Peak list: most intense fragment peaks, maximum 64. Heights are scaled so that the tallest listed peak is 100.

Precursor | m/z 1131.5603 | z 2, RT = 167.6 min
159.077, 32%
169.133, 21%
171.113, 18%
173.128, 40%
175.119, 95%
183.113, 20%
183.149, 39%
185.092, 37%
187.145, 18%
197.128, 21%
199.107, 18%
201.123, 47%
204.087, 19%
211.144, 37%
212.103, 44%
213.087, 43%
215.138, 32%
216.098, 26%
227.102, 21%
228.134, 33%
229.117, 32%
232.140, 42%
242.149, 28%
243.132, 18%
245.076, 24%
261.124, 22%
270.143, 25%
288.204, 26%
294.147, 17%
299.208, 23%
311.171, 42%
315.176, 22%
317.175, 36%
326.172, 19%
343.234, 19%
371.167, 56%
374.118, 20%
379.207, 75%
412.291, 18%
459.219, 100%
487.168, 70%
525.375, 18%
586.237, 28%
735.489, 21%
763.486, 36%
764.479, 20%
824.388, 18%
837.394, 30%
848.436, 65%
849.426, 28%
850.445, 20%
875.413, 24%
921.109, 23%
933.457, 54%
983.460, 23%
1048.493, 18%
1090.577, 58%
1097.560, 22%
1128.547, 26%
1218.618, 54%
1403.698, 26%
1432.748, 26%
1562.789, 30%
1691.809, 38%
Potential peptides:
  SAAIQTEETLEQINQNIFGR: very likely
PTMs: none
Calculated monoisotopic mass: 2261.1288 Da
Precursor error: -10.0 ppm
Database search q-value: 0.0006
Protein match: Putative collagen alpha-1(V) chain (A0A3Q0KKN8)
Residues: 1389-1408
Species: Schistosoma mansoni
Neutral mass: 2261.106 Da
Stretches of unproven order: S1-A2, A3-E8, T9-L10, E11-I13, N14-I17
Marked peaks: 159.077 b2, 175.119 y1, 212.103 b3-H2O, 232.140 y2, 379.207 y3, 848.436 y7, 1218.618 y10, 1432.748 y12

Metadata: The sample derives from Schistosoma mansoni. Recorded for this sample: material: male posterior third (back end); time: adult, 45 days after mouse infection; sex: male. The digestion used trypsin.